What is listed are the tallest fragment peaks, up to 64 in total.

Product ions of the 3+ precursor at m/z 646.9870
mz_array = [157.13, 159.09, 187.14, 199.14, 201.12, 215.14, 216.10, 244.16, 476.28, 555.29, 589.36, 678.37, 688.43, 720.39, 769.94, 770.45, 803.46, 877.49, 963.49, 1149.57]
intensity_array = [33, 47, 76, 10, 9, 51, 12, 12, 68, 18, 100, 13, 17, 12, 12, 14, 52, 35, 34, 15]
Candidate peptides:
1. TILGSTGC[Carbamidomethyl]WC[Carbamidomethyl]DVLSLTR, 0.90
Mods: carbamidomethylation on C8 and carbamidomethylation on C10
Formula: C82H135N23O27S2
Calculated mass: 1937.9339 Da
Precursor mass error: +2.7 ppm
Intensity explained: 73%
Cleavages seen: 7 of 16
Measured neutral mass: 1937.939 Da
Residues the ladder does not order: T1-I2, L3-C8, S14-R17
Peak assignments: 159.09 (immonium W), 187.14 (a2), 201.12 (int(LS)), 215.14 (b2), 476.28 (y4), 589.36 (y5), 688.43 (y6), 803.46 (y7), 963.49 (y8), 1149.57 (y9)

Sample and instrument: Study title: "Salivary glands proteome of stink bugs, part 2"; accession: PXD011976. The sample material stems from Nezara viridula. Salivary glands from four mature females dissected, crushed and sonicated in extraction buffer; reduced, alkylated, cleaned up with a 2D Clean-Up Kit, digested in solution with trypsin; LC-MS/MS on Q Exactive Plus, positive ion mode. The sample: material: salivary glands; sex and stage: mature female; extract: soluble protein extract, trypsin digest. Peptides were generated by digestion with trypsin. The mass spectrometer used for acquisition was Q Exactive Plus.